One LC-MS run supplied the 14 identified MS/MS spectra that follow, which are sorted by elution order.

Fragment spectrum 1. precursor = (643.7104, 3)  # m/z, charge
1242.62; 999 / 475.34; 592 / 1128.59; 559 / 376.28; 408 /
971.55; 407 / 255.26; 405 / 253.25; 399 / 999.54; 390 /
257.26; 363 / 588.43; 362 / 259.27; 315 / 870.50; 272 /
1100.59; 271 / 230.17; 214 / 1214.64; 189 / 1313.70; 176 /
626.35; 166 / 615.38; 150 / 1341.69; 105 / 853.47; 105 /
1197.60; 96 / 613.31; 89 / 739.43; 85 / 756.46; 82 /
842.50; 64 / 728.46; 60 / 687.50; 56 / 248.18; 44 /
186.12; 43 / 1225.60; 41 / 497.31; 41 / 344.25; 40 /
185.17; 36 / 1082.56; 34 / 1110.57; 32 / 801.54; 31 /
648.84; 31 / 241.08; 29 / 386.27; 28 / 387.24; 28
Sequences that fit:
* (tmt)-RQEINEENVIVK(tmt) - 0.99
Molecular formula: C78[13C]8H147N21[15N]2O26
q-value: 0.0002
Peak annotations: 230.17 tag ion, 344.25 y(4)(2+), 376.28 y(1), 386.27 b(1), 475.34 y(2), 497.31 b(2)-NH3, 588.43 y(3), 613.31 b(8)-NH3(2+), 615.38 a(3), 626.35 b(3)-NH3, 687.50 y(4), 728.46 a(4), 739.43 b(4)-NH3, 756.46 b(4), 801.54 y(5), 842.50 a(5), 853.47 b(5)-NH3, 870.50 b(5), 971.55 a(6), 999.54 b(6), 1100.59 a(7), 1110.57 b(7)-H2O, 1128.59 b(7), 1214.64 a(8), 1225.60 b(8)-NH3, 1242.62 b(8), 1313.70 a(9), 1341.69 b(9)

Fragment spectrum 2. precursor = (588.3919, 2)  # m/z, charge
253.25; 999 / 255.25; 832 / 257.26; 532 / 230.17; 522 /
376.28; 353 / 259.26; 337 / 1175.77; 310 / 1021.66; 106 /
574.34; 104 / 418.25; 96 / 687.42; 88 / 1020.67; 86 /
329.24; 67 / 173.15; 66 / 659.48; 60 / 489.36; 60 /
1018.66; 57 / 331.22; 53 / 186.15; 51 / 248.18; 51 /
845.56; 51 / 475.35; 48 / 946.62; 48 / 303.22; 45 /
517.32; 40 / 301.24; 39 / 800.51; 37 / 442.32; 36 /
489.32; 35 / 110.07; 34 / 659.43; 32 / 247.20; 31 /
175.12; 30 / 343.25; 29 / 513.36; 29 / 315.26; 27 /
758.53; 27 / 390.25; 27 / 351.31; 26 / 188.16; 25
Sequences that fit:
* (tmt)-TSVGLLK(tmt) - 0.99
Molecular formula: C48[13C]8H100N10[15N]2O14
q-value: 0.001
Species: Pisum sativum
Peak annotations: 230.17 tag ion, 303.22 a(1), 331.22 b(1), 376.28 y(1), 390.25 a(2), 418.25 b(2), 489.32 a(3), 489.36 y(2), 517.32 b(3), 574.34 b(4), 659.43 a(5), 687.42 b(5), 758.53 y(5), 800.51 b(6), 845.56 y(6), 1175.77 p

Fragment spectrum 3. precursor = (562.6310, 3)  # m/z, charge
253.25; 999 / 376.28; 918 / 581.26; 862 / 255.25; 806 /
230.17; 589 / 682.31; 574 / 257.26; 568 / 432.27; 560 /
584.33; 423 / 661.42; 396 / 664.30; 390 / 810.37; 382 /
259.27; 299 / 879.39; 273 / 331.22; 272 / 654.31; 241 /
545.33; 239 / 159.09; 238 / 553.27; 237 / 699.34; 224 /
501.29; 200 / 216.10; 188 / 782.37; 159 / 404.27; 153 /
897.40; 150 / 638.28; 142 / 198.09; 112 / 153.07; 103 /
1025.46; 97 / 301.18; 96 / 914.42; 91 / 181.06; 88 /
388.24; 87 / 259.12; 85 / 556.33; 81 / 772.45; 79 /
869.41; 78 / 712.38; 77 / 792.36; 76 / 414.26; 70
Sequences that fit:
* [+229.1629]-TTC[+45.9877]TQSQVWK[+229.1629] - 0.90
Species: Pisum sativum
Peak annotations: 159.09 imm W, 198.09 internal QS-H2O, 216.10 internal QS, 230.17 tag ion, 331.22 b(1), 376.28 y(1), 404.27 a(2), 414.26 b(2)-H2O, 432.27 b(2), 545.33 y(2)-NH3, 553.27 a(3), 581.26 b(3), 654.31 a(4), 661.42 y(3), 664.30 b(4)-H2O, 682.31 b(4), 772.45 y(4)-NH3, 782.37 a(5), 792.36 b(5)-H2O, 810.37 b(5), 869.41 a(6), 879.39 b(6)-H2O, 897.40 b(6), 1025.46 b(7)

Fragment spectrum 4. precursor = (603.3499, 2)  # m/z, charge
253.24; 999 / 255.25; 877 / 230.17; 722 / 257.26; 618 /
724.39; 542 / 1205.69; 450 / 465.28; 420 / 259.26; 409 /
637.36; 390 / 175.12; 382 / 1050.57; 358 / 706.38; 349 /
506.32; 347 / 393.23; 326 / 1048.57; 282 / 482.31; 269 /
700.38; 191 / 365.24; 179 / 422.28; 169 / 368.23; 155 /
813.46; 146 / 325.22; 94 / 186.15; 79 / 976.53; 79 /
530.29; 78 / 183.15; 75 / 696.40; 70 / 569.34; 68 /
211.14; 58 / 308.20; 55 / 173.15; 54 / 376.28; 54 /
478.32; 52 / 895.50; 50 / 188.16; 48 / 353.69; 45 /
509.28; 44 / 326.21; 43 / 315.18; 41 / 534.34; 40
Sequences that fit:
* (tmt)-YLMSPPIR - 0.99
Molecular formula: C53[13C]4H93N12[15N]O13S
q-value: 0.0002
Species: Pisum sativum
Peak annotations: 175.12 y(1), 230.17 tag ion, 308.20 internal PPI, 365.24 a(1), 368.23 y(3)-NH3, 393.23 b(1), 465.28 y(4)-NH3, 478.32 a(2), 482.31 y(4), 506.32 b(2), 569.34 y(5), 637.36 b(3), 696.40 a(4), 700.38 y(6), 706.38 b(4)-H2O, 724.39 b(4), 813.46 y(7), 1205.69 p

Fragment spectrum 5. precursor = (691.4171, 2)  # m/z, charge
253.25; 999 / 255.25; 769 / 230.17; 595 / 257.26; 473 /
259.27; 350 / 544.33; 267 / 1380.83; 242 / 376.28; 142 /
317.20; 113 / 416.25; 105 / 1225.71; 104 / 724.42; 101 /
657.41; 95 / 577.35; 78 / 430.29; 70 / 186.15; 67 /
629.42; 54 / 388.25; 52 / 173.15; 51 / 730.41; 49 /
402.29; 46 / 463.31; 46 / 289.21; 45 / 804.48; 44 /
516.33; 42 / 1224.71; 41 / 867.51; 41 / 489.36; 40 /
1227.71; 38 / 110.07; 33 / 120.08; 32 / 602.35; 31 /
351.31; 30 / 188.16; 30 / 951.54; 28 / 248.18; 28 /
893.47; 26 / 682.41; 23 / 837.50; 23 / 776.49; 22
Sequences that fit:
* (tmt)-WVSQYIK(tmt) - 0.90
Molecular formula: C61[13C]8H106N12[15N]2O15
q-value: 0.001
Species: Pisum sativum
Peak annotations: 230.17 tag ion, 376.28 y(1), 388.25 a(1), 416.25 b(1), 489.36 y(2), 602.35 b(3), 682.41 p-H2O(2+), 730.41 b(4), 867.51 y(5), 893.47 b(5)
Apparently also in the isolation window: (tmt)-SLNIFNSK(tmt), charge 2, m/z 690.92; its peaks: 430.29 b(2), 463.31 y(2), 544.33 b(3), 577.35 y(3), 657.41 b(4), 724.42 y(4), 804.48 b(5), 837.50 y(5), 951.54 y(6)

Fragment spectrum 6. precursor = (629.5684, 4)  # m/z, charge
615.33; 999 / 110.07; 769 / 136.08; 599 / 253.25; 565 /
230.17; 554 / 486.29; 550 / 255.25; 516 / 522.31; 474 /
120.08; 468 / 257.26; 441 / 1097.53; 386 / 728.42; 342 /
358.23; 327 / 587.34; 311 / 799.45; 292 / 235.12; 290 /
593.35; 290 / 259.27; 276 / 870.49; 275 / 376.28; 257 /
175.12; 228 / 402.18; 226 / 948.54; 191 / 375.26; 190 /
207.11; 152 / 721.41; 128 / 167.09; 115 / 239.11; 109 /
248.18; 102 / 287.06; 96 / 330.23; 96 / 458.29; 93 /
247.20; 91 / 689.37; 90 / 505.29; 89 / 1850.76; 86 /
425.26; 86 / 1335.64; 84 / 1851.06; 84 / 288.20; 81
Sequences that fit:
* [+229.1629]-QQELAAYFTHC[+45.9877]NLQAPHLR - 0.90
Species: Pisum sativum
Peak annotations: 110.07 imm H, 120.08 imm F, 136.08 imm Y, 175.12 y(1), 230.17 tag ion, 235.12 internal PH, 239.11 internal TH, 287.06 internal HC[+45.9877], 288.20 y(2), 330.23 a(1), 358.23 b(1), 425.26 y(3), 458.29 a(2), 486.29 b(2), 505.29 y(4)-NH3, 522.31 y(4), 587.34 a(3), 593.35 y(5), 615.33 b(3), 721.41 y(6), 728.42 b(4), 799.45 b(5), 870.49 b(6), 948.54 y(8), 1097.53 y(9), 1335.64 y(11)

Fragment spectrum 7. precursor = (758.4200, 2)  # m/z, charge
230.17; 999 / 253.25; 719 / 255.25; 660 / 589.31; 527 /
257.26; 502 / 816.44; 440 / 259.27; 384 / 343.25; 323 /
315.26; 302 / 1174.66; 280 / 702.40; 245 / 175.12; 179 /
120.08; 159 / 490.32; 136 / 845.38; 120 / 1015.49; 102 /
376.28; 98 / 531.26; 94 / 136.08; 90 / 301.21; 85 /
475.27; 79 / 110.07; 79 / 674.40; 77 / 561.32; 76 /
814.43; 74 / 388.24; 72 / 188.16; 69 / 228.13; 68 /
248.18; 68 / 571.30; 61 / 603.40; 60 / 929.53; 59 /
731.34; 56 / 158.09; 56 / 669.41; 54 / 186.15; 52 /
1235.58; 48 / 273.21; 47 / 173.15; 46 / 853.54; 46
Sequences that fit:
* [+229.1629]-LFITTEC[+45.9877]GK[+229.1629] - 0.90
Species: Pisum sativum
Peak annotations: 120.08 imm F, 230.17 tag ion, 315.26 a(1), 343.25 b(1), 376.28 y(1), 490.32 b(2), 603.40 b(3)

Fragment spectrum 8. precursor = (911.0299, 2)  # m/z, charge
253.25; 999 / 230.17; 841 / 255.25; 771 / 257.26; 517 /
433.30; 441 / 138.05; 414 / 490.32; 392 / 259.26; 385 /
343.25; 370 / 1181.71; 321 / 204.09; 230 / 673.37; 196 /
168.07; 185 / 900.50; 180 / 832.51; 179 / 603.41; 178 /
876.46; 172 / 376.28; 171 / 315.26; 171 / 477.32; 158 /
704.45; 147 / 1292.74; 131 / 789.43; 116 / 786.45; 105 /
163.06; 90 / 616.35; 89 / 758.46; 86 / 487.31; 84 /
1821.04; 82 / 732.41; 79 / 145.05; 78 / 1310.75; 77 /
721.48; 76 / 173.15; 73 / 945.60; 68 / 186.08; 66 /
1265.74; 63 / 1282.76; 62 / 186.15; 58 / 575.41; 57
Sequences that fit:
* (tmt)-LFLTQLSGPSDGK(tmt) - 0.99
Molecular formula: C77[13C]8H139N17[15N]2O24
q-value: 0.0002
Species: Pisum sativum
Peak annotations: 230.17 tag ion, 315.26 a(1), 343.25 b(1), 376.28 y(1), 433.30 y(2), 490.32 b(2), 575.41 a(3), 603.41 b(3), 704.45 b(4), 732.41 y(5), 789.43 y(6), 832.51 b(5), 876.46 y(7), 945.60 b(6), 1821.04 p

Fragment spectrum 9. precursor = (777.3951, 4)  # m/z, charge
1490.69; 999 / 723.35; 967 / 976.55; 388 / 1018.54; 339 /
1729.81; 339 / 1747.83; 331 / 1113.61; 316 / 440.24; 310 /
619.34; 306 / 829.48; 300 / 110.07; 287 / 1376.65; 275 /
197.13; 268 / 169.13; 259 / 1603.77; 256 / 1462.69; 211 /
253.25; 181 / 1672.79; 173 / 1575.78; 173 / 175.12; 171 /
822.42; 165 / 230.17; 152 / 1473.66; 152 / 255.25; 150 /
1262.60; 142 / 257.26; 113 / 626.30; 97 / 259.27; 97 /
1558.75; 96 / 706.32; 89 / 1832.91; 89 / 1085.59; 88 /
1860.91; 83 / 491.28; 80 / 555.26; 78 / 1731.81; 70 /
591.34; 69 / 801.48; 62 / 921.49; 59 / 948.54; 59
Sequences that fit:
* [+229.1629]-FNQPIFHC[+45.9877]NNISGLVEPVVPADQHR - 0.90
Species: Pisum sativum
Peak annotations: 110.07 imm H, 169.13 internal PV-CO, 175.12 y(1), 197.13 internal PV, 230.17 tag ion, 440.24 y(3), 491.28 b(2), 555.26 y(4), 591.34 a(3), 619.34 b(3), 626.30 y(5), 706.32 y(6)-NH3, 723.35 y(6), 801.48 a(5), 822.42 y(7), 829.48 b(5), 921.49 y(8), 948.54 a(6), 976.55 b(6), 1018.54 y(9), 1113.61 b(7), 1262.60 b(8), 1376.65 b(9), 1462.69 a(10), 1473.66 b(10)-NH3, 1490.69 b(10), 1575.78 a(11), 1603.77 b(11), 1672.79 b(12)-H2O, 1729.81 b(13)-H2O, 1747.83 b(13), 1832.91 a(14), 1860.91 b(14)

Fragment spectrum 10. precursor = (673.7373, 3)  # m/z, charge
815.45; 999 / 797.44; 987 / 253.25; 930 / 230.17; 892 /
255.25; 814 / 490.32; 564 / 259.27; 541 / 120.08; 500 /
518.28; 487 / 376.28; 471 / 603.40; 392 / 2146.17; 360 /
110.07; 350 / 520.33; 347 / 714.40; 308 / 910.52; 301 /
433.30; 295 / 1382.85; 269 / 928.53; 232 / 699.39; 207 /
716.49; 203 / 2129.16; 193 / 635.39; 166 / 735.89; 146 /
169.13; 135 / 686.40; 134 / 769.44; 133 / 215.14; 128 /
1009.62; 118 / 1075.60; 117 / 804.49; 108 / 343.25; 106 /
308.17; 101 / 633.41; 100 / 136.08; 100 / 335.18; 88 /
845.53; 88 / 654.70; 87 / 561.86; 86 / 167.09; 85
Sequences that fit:
* (tmt)-GSSGPVTLFVEILNK(tmt) - 0.99
Molecular formula: C87[13C]8H157N19[15N]2O26
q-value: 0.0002
Species: Pisum sativum
Peak annotations: 120.08 imm F, 215.14 internal TL, 230.17 tag ion, 376.28 y(1), 490.32 y(2), 518.28 b(4), 603.40 y(3), 686.40 a(6), 714.40 b(6), 716.49 y(4), 797.44 b(7)-H2O, 815.45 b(7), 845.53 y(5), 910.52 b(8)-H2O, 928.53 b(8), 1075.60 b(9)

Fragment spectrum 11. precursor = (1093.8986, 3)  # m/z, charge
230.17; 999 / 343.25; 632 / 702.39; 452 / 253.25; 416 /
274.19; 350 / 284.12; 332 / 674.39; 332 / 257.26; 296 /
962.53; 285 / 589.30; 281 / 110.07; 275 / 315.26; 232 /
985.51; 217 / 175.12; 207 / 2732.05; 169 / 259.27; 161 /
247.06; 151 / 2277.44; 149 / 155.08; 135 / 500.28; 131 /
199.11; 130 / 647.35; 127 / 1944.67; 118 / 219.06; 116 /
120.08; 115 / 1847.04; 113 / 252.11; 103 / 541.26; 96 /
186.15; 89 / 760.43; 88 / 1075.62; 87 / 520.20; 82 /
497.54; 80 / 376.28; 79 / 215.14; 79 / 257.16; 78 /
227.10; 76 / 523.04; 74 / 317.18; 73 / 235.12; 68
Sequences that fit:
* [+229.1629]-LPC[+45.9877]IPGELPTLNDWENHLTTIFPEVR - 0.90
Peak annotations: 110.07 imm H, 120.08 imm F, 155.08 internal PG, 175.12 y(1), 199.11 internal PT, 215.14 internal TL, 219.06 internal PC[+45.9877]-CO, 227.10 internal PE, 230.17 tag ion, 247.06 internal PC[+45.9877], 252.11 internal NH, 257.16 y(2)-NH3, 274.19 y(2), 284.12 internal PGE, 315.26 a(1), 343.25 b(1), 500.28 y(4), 541.26 internal PTLND, 589.30 b(3), 647.35 y(5), 674.39 a(4), 702.39 b(4), 760.43 y(6), 962.53 y(8), 985.51 b(7), 1075.62 y(9)

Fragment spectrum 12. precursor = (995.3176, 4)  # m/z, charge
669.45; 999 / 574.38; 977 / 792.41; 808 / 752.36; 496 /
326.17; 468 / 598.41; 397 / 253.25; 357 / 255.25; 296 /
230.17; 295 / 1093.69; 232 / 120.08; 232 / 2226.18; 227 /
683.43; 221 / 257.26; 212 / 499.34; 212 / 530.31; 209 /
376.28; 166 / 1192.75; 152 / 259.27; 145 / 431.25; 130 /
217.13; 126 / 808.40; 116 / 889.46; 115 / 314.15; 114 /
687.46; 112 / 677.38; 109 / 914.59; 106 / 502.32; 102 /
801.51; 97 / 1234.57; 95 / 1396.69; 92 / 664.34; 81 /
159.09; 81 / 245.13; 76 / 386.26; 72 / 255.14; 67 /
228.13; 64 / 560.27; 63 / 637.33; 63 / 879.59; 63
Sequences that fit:
* (tmt)-VGLVAPIDVVVPPGNTGLDPSQTSFFQVLNIPTK(tmt) - 0.90
Molecular formula: C178[13C]8H299N41[15N]2O52
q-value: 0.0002
Peak annotations: 120.08 imm F, 228.13 internal QV, 230.17 tag ion, 326.17 internal PID, 376.28 y(1), 386.26 b(2), 499.34 b(3), 574.38 y(3), 598.41 b(4), 669.45 b(5), 687.46 y(4), 801.51 y(5), 879.59 b(7), 914.59 y(6), 1093.69 b(9), 1192.75 b(10)
Apparently also in the isolation window: (tmt)-SNVFDPFSLDVWDPLK(tmt)DFPFSNSSLSASFPR, charge 4, m/z 995.01; its peaks: 431.25 b(2), 530.31 b(3), 664.34 y(6), 677.38 b(4), 792.41 b(5), 889.46 b(6), 1396.69 y(13), 2226.18 y(18)

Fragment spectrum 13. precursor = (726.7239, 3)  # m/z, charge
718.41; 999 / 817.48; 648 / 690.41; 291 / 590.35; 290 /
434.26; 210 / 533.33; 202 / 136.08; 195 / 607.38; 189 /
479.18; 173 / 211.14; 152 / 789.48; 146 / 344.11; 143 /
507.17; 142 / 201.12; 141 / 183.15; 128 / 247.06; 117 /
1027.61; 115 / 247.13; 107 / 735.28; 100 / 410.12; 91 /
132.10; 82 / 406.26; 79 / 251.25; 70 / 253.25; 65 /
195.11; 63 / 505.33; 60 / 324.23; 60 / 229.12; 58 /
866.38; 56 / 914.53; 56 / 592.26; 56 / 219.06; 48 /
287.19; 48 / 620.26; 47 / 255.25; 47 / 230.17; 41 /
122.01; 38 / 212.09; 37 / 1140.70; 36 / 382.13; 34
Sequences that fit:
* [+229.1629]-GFVGQVPLLATPPC[+45.9877]YIDI - 0.90
Species: Pisum sativum
Peak annotations: 132.10 y(1), 136.08 imm Y, 183.15 internal PL-CO, 195.11 internal PP, 211.14 internal PL, 219.06 internal PC[+45.9877]-CO, 229.12 y(2)-H2O, 230.17 tag ion, 247.06 internal PC[+45.9877], 247.13 y(2), 287.19 b(1), 324.23 internal PLL, 344.11 internal PPC[+45.9877], 406.26 a(2), 410.12 internal PC[+45.9877]Y, 434.26 b(2), 505.33 a(3), 507.17 internal PPC[+45.9877]Y, 533.33 b(3), 590.35 b(4), 620.26 internal PPC[+45.9877]YI, 690.41 a(5), 718.41 b(5), 735.28 internal PPC[+45.9877]YID, 789.48 a(6), 817.48 b(6), 866.38 y(7), 914.53 b(7), 1027.61 b(8), 1140.70 b(9)

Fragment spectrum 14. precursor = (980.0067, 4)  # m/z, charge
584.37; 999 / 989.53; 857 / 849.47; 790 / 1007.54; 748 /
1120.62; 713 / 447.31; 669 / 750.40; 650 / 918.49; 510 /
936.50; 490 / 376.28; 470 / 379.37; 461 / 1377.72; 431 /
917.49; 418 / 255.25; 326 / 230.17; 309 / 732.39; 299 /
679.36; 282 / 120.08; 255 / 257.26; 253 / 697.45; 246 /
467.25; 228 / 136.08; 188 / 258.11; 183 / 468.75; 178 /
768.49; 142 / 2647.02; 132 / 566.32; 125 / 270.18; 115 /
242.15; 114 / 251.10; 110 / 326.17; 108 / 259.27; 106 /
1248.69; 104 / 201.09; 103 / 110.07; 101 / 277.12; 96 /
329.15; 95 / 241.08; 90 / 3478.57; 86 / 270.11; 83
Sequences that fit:
* [+229.1629]-FQSSAVSALQEAAESYLVGLFEDTNLC[+45.9877]AIHAK[+229.1629] - 0.90
Species: Pisum sativum
Peak annotations: 110.07 imm H, 120.08 imm F, 136.08 imm Y, 201.09 internal EA, 230.17 tag ion, 242.15 internal LQ, 251.10 internal SY, 258.11 internal QE, 270.18 internal LVG, 277.12 internal FE, 329.15 internal QEA, 376.28 y(1), 447.31 y(2), 584.37 y(3), 679.36 b(4), 697.45 y(4), 732.39 b(5)-H2O, 750.40 b(5), 768.49 y(5), 849.47 b(6), 917.49 y(6), 918.49 b(7)-H2O, 936.50 b(7), 989.53 b(8)-H2O, 1007.54 b(8), 1120.62 b(9), 1248.69 b(10), 1377.72 b(11)

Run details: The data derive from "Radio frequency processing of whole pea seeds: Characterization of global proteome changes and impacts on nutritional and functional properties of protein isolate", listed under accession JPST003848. This sample is of Lathyrus oleraceus subsp. oleraceus origin. Digest: trypsin. The data come from Q Exactive.